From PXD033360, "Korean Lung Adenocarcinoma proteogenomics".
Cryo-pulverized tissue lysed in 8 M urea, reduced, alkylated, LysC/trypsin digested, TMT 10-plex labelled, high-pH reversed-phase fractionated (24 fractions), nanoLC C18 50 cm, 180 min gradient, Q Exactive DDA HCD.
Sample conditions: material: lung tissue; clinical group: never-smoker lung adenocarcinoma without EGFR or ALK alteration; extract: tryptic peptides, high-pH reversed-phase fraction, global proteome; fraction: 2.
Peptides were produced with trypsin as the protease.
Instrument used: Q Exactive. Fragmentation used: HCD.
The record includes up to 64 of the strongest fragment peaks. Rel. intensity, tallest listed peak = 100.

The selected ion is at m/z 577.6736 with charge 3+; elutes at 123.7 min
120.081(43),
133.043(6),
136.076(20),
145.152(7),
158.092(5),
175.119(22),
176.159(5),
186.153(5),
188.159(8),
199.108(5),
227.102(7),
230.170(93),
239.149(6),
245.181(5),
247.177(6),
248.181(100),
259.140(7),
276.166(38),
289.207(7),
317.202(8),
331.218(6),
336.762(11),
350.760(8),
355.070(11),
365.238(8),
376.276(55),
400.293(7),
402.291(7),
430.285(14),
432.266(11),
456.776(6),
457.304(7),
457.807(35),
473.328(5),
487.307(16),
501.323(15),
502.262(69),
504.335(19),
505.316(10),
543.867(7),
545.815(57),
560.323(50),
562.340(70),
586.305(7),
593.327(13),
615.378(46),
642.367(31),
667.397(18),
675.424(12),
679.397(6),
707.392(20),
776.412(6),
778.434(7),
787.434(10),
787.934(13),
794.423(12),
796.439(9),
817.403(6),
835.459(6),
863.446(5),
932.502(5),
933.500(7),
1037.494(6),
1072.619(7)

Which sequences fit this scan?
1. (+229.16)-K(+229.16)LVDSLDPETR - 99%

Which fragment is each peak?
intact tag = 230.170 | y4 = 502.262 | b7++ = 615.378 | y2 = 276.166 | b4++ = 457.807 | y1 = 175.119 | b5++ = 501.323 | b2++ = 350.760 | y2-NH3 = 259.140 | b3++ = 400.293 | y7 = 817.403 | y1-NH3 = 158.092
Further peaks fit a co-eluting peptide: (+229.16)-TTQFSC(+57.02)TLGEK(+229.16) (3+, m/z 577.31): y1 = 376.276 | b2 = 432.266 | y2 = 505.316 | b3 = 560.323 | y3 = 562.340 | y4 = 675.424 | b4 = 707.392 | b5 = 794.423